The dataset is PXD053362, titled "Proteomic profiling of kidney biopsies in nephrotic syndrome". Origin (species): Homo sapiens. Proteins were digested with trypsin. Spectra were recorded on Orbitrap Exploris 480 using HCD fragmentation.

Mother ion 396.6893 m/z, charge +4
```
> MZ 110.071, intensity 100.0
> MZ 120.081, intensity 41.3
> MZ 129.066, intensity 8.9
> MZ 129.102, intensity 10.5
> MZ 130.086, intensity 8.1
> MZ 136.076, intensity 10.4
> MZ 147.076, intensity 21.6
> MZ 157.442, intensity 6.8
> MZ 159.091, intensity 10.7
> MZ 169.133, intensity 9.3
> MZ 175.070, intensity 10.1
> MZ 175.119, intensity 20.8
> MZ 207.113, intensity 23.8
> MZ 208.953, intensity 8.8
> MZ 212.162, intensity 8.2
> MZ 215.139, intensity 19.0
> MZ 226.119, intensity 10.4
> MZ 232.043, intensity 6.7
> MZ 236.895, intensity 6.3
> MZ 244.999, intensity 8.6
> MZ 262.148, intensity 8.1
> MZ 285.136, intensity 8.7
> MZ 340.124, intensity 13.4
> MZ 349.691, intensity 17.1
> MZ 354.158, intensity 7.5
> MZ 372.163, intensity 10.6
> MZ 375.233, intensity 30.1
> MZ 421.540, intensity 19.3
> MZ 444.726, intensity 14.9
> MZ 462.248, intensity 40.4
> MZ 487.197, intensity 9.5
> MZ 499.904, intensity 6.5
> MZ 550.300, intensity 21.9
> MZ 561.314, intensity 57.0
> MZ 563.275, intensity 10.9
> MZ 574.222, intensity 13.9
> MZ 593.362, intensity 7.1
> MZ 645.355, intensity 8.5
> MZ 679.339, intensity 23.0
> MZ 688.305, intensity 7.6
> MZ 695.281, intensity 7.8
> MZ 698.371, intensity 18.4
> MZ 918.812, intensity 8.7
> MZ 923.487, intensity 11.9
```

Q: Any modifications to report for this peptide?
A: No, none.

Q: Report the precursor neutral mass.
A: It comes to 1582.728 Da, via (m/z − 1.00728) × 4.

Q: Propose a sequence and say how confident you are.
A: SSFHSDPQHWLSR (0.99)

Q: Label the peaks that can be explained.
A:
ion	m/z
imm H	110.071
imm F	120.081
a(2)	147.076
imm W	159.091
b(2)	175.070
y(1)	175.119
int PQ	226.119
y(2)	262.148
int FH	285.136
int HSD	340.124
y(5)²⁺	349.691
y(3)	375.233
y(10)³⁺	421.540
y(7)²⁺	462.248
int FHSD	487.197
y(4)	561.314
y(9)²⁺	563.275
y(5)	698.371
y(7)	923.487